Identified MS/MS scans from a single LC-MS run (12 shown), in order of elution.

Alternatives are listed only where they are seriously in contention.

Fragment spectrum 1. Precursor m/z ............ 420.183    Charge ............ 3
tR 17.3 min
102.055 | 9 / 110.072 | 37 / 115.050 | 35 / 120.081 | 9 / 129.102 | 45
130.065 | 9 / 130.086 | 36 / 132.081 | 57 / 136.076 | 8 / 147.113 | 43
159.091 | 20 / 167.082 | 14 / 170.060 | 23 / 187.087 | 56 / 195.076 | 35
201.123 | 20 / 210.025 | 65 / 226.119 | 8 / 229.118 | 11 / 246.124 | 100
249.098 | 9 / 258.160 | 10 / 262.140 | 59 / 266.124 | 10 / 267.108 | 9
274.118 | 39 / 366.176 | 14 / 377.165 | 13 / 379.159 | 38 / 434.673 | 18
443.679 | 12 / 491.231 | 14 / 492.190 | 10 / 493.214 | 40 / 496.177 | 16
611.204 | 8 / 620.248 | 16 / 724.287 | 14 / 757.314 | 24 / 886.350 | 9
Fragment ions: 147.113 y1 | 262.140 y2 | 377.165 y3 | 492.190 y4 | 620.248 y5 | 757.314 y6 | 379.159 y6++ | 886.350 y7 | 443.679 y7++ | 493.214 y8++ | 274.118 b2 | 129.102 y1-H2O | 130.086 y1-NH3 | 434.673 y7-H2O++ | 246.124 a2 | 201.123 VE-CO internal | 229.118 VE internal | 249.098 EH-H2O internal | 266.124 HQ internal | 267.108 EH internal | 366.176 VEH internal | 496.177 HQDD internal | 102.055 imm E | 110.072 imm H | 159.091 imm W
What it could be:
* SWVEHQDDDK - 0.99
Modified residues: none; Protein's organism: Homo sapiens

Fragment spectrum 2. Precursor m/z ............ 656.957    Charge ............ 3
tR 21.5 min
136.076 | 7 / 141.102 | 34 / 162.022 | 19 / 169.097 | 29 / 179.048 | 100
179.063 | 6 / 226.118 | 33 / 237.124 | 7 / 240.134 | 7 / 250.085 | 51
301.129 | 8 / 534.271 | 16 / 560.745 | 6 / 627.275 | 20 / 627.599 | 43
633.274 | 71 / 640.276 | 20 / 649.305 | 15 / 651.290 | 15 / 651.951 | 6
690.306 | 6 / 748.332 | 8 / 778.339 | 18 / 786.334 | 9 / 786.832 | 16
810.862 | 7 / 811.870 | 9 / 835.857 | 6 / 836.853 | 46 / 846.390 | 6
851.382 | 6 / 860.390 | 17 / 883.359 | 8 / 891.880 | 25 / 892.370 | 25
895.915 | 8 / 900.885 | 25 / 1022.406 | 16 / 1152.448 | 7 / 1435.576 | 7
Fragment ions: 179.048 y1 | 250.085 y2 | 534.271 y5 | 649.305 y6 | 778.339 y7 | 1022.406 y9 | 640.276 y11++ | 786.334 y13++ | 836.853 y14++ | 900.885 y15++ | 633.274 y16+++ | 169.097 b2 | 690.306 b6 | 1435.576 b12 | 810.862 b14++ | 860.390 b15++ | 895.915 b16++ | 891.880 y15-H2O++ | 892.370 y15-NH3++ | 851.382 b15-H2O++ | 141.102 a2 | 226.118 PQ internal | 136.076 imm Y | 786.832 y13++ isotope
What it could be:
* APQTYEKEEDEDKGVAC[+57.0215] - 0.99
Modified residues: carbamidomethylation on C17; Protein's organism: Homo sapiens

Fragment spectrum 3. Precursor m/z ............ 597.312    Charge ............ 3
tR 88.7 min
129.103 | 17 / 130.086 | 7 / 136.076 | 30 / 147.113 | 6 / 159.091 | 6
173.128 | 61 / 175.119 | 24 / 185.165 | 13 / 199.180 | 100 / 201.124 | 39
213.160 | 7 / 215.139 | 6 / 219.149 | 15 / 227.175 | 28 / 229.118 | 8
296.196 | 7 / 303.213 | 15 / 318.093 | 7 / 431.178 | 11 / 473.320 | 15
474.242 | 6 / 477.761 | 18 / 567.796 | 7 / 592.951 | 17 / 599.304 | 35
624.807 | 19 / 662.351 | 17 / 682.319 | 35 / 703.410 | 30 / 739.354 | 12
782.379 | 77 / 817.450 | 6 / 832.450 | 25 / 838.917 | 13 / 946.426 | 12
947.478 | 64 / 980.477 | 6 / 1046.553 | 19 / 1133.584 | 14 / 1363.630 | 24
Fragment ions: 175.119 y1 | 303.213 y2 | 473.320 y4 | 703.410 y6 | 832.450 y7 | 947.478 y8 | 474.242 y8++ | 1046.553 y9 | 1133.584 y10 | 624.807 y11++ | 1363.630 y12 | 682.319 y12++ | 782.379 y14++ | 838.917 y15++ | 227.175 b2 | 296.196 b3-H2O | 199.180 a2 | 173.128 LS-CO internal | 201.124 LS internal | 229.118 LD internal | 318.093 DDS internal | 431.178 SLDD internal
What it could be:
* LLSLDDSVDETEAVKR - 0.99
Modified residues: none; Protein's organism: Homo sapiens

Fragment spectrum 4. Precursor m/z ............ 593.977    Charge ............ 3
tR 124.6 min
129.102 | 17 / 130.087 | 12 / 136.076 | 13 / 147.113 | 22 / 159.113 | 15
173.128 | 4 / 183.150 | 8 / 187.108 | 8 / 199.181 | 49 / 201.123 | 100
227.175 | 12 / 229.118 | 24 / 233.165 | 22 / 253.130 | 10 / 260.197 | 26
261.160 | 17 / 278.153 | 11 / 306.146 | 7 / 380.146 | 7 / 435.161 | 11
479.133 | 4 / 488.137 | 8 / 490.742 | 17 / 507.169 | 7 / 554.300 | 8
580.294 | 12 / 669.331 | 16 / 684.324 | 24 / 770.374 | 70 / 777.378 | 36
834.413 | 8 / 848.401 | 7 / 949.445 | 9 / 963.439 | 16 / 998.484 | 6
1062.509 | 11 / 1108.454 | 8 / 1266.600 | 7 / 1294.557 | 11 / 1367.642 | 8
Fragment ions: 147.113 y1 | 260.197 y2 | 963.439 y8 | 1062.509 y9 | 1266.600 y11 | 1367.642 y12 | 684.324 y12++ | 777.378 y14++ | 227.175 b2 | 129.102 y1-H2O | 130.087 y1-NH3 | 199.181 a2 | 306.146 TGF internal
What it could be:
* IISVTGFVDSDRDDLK - 0.99
Modified residues: none; Protein's organism: Homo sapiens

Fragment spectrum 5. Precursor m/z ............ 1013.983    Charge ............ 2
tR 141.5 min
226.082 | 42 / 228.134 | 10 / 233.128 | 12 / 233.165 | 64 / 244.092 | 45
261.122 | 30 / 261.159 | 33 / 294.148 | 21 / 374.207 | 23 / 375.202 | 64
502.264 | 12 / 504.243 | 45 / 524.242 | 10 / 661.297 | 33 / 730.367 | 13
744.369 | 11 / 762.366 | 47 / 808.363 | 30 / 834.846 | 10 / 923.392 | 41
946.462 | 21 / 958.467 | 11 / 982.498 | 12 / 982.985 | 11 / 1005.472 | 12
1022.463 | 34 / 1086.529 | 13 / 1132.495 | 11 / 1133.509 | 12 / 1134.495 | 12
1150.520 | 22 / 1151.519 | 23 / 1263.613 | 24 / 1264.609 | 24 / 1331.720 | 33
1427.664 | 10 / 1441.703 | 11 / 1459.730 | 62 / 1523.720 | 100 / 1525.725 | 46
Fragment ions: 294.148 y2 | 524.242 y4 | 661.297 y5 | 808.363 y6 | 923.392 y7 | 1022.463 y8 | 1150.520 y9 | 1263.613 y10 | 1523.720 y12 | 762.366 y12++ | 261.159 b2 | 375.202 b3 | 504.243 b4 | 744.369 y6-CH4SO | 958.467 y8-CH4SO | 1132.495 y9-H2O | 1133.509 y9-NH3 | 1459.730 y12-CH4SO | 730.367 y12-CH4SO++ | 233.165 a2 | 1005.472 p-NH3++ | 226.082 NE-H2O internal | 228.134 LN internal | 233.128 PY-CO internal | 244.092 NE internal | 261.122 PY internal | 374.207 PYL internal | 502.264 PYLQ internal | 1151.519 y9 isotope | 1264.609 y10 isotope
What it could be:
* FLNEPYLQVDFHTEM[+15.9949]K - 0.99
Modified residues: oxidation on M15; Protein's organism: Homo sapiens

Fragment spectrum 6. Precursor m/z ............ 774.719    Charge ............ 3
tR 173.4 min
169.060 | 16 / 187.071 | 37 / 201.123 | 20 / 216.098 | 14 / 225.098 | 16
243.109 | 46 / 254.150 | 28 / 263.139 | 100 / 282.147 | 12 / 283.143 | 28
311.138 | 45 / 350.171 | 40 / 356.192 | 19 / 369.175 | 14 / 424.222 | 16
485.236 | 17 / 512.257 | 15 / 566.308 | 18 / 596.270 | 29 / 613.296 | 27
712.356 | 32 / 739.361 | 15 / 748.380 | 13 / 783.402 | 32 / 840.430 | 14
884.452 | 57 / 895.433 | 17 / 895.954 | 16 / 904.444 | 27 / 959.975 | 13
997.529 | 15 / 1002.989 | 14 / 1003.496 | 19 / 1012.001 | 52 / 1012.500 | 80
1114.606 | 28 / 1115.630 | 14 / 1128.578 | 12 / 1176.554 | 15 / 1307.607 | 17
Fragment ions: 243.109 y2 | 356.192 y3 | 485.236 y4 | 613.296 y5 | 712.356 y6 | 783.402 y7 | 884.452 y8 | 997.529 y9 | 1128.578 y10 | 904.444 y16++ | 1012.001 y18++ | 187.071 b2 | 225.098 y2-H2O | 596.270 y5-NH3 | 739.361 y13-NH3++ | 895.433 y16-H2O++ | 895.954 y16-NH3++ | 959.975 y17-NH3++ | 1002.989 y18-H2O++ | 1003.496 y18-NH3++ | 169.060 b2-H2O | 282.147 b3-H2O | 369.175 b4-H2O | 1176.554 b11-H2O | 1307.607 b12-H2O | 201.123 IS internal | 216.098 SQ internal | 1012.500 y18++ isotope
What it could be:
* EGISQEALHTQMLTAVQEISH - 0.99
Modified residues: none; Protein's organism: Homo sapiens

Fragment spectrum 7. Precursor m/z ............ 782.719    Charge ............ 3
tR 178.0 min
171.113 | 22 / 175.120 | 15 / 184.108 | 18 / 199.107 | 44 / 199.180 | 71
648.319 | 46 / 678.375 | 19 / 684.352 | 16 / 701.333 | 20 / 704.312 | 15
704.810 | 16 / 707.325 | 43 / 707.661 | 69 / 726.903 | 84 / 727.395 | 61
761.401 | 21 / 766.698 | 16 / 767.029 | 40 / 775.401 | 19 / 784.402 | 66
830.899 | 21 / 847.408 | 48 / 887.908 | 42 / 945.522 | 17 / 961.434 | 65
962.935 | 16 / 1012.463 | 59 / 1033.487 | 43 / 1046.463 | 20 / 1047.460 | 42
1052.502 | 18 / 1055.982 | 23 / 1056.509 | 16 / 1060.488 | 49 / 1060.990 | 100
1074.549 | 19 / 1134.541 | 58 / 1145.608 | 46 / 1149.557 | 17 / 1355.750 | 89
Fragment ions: 175.120 y1 | 684.352 y6 | 847.408 y7 | 1033.487 y8 | 1134.541 y9 | 887.908 y15++ | 961.434 y16++ | 1060.488 y18++ | 707.325 y18+++ | 648.319 b12-H2O++ | 199.180 a2 | 707.661 y18+++ isotope | 1060.990 y18++ isotope
What it could be:
* LIPTFDSVAMHTWYAETHAR - 0.90
Modified residues: none; Protein's organism: Homo sapiens

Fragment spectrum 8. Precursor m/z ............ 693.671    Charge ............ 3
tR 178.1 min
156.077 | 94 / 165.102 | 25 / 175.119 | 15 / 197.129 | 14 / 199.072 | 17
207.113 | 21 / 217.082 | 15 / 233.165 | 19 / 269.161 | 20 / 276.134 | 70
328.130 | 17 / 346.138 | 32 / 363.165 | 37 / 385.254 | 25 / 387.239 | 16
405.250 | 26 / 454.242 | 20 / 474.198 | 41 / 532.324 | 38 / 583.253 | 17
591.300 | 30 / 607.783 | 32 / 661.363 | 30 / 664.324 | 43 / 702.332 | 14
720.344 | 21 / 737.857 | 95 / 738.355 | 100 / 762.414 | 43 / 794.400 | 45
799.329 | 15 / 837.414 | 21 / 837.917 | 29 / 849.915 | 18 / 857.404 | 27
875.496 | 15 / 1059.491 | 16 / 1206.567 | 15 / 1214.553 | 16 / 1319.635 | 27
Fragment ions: 156.077 y1 | 269.161 y2 | 454.242 y4 | 591.300 y5 | 720.344 y6 | 857.404 y7 | 1214.553 y10 | 607.783 y10++ | 664.324 y11++ | 737.857 y12++ | 794.400 y13++ | 217.082 b2 | 702.332 y6-H2O | 849.915 y14-NH3++ | 199.072 b2-H2O | 346.138 b3-H2O | 474.198 b4-H2O | 276.134 FQ internal | 363.165 SFQ internal | 738.355 y12++ isotope
What it could be:
* ESFQIFLDELHEHGQLH - 0.99
Modified residues: none; Protein's organism: Homo sapiens
Likely interfering peptide: KYIPPC[+57.0215]LDSELTEFPLR (3+), giving 175.119 y1 | 385.254 y3 | 405.250 b3 | 532.324 y4 | 661.363 y5 | 762.414 y6 | 875.496 y7

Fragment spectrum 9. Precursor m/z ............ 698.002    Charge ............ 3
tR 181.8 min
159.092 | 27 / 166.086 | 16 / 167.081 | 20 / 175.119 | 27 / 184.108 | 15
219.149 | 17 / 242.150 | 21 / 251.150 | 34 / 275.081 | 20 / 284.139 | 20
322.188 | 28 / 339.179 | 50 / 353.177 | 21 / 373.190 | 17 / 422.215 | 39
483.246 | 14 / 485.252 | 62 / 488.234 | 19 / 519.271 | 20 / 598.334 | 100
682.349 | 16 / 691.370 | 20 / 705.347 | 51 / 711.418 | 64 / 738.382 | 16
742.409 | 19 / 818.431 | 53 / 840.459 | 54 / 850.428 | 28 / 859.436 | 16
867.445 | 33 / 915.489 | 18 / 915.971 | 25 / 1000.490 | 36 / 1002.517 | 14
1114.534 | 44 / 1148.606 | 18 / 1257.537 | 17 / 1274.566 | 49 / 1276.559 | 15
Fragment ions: 175.119 y1 | 322.188 y2 | 485.252 y3 | 598.334 y4 | 711.418 y5 | 840.459 y6 | 1000.490 y7 | 1114.534 y8 | 1274.566 y9 | 251.150 b2 | 422.215 b4 | 519.271 b5 | 705.347 b6 | 353.177 b6++ | 818.431 b7 | 1257.537 y9-NH3 | 275.081 C[+57.0215]N internal | 284.139 PW internal | 159.092 imm W
What it could be:
* LHGNPWLC[+57.0215]NC[+57.0215]EILYFR - 0.99
Modified residues: carbamidomethylation on C8 and carbamidomethylation on C10; Protein's organism: Homo sapiens

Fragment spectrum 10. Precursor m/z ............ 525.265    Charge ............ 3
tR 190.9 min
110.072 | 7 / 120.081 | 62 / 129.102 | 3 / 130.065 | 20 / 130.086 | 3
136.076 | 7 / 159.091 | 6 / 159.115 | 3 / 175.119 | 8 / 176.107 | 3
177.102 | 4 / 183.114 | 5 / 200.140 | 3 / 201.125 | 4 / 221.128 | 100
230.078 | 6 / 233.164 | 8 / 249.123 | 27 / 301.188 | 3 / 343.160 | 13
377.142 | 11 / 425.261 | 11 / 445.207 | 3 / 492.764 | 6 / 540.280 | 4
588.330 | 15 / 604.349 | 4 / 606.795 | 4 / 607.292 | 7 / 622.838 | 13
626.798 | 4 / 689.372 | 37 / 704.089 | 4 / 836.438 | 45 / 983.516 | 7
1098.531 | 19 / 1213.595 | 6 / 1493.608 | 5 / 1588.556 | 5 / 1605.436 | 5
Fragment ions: 175.119 y1 | 425.261 y3 | 588.330 y4 | 689.372 y5 | 836.438 y6 | 983.516 y7 | 1098.531 y8 | 606.795 y9++ | 249.123 b2 | 221.128 a2 | 230.078 ND internal | 343.160 IND internal | 377.142 NDF internal | 110.072 imm H | 120.081 imm F | 136.076 imm Y | 607.292 y9++ isotope
What it could be:
* TFINDFFTYHIR - 0.99
Modified residues: none; Protein's organism: Homo sapiens

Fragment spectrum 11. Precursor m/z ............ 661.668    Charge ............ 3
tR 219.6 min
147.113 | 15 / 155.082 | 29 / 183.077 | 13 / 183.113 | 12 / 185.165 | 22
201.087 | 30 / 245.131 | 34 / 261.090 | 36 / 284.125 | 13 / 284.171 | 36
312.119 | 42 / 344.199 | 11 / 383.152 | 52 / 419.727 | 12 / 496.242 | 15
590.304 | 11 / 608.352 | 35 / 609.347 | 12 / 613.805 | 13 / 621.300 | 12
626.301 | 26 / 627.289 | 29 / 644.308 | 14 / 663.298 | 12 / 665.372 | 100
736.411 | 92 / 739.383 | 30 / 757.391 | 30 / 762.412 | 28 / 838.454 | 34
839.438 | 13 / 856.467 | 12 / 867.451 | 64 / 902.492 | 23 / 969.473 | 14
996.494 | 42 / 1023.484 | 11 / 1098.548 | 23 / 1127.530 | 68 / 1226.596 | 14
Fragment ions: 147.113 y1 | 284.171 y2 | 608.352 y6 | 665.372 y7 | 736.411 y8 | 867.451 y9 | 996.494 y10 | 1127.530 y11 | 1226.596 y12 | 613.805 y12++ | 644.308 b6 | 757.391 b7 | 856.467 b8 | 183.077 b2-NH3 | 312.119 b3-NH3 | 383.152 b4-NH3 | 496.242 b5-NH3 | 626.301 b6-H2O | 739.383 b7-H2O | 838.454 b8-H2O | 839.438 b8-NH3 | 155.082 GP internal | 201.087 AE internal | 245.131 LM internal | 261.090 ME internal | 344.199 MLV internal
What it could be:
* QAEALMLVMEMAGGGPLHK - 0.99
Modified residues: none; Protein's organism: Homo sapiens

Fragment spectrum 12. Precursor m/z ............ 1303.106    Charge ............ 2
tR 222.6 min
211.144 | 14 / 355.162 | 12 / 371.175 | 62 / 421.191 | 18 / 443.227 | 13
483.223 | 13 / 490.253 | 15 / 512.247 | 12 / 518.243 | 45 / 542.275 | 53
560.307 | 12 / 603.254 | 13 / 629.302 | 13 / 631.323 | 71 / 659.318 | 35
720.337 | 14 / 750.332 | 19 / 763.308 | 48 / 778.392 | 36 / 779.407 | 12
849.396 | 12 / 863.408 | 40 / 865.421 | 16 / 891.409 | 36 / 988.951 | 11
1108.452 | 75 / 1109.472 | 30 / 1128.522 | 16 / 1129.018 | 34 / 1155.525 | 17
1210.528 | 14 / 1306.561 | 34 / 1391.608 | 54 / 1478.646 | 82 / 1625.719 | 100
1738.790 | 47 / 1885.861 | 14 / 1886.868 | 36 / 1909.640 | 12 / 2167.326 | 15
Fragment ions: 763.308 y6 | 891.409 y7 | 1108.452 y9 | 1391.608 y12 | 1478.646 y13 | 1625.719 y14 | 1738.790 y15 | 1885.861 y16 | 1128.522 y19++ | 560.307 b5 | 720.337 b6 | 849.396 b7-H2O | 211.144 PL internal | 355.162 PEQ internal | 371.175 PLC[+57.0215] internal | 421.191 LC[+57.0215]F internal | 518.243 PLC[+57.0215]F internal | 542.275 PVGC[+57.0215]K internal | 631.323 PLC[+57.0215]FI internal | 778.392 PLC[+57.0215]FIF internal | 1129.018 y19++ isotope
What it could be:
* VSYPLC[+57.0215]FIFSSPVGC[+57.0215]KPEQQMM - 0.90
Modified residues: carbamidomethylation on C6 and carbamidomethylation on C15

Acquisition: The biological material was derived from Homo sapiens. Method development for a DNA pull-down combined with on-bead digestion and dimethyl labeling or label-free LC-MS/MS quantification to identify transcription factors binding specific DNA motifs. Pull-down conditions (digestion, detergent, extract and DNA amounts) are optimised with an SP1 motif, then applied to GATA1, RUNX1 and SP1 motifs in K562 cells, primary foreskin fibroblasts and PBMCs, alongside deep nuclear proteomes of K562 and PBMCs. The sample: material: peripheral blood mononuclear cell nuclear extract; treatment: none (nuclear proteome); extract: nuclear extract, FASP digest; method: label-free, SAX fractionation; fraction: SAX pH 4. Fragmented using HCD.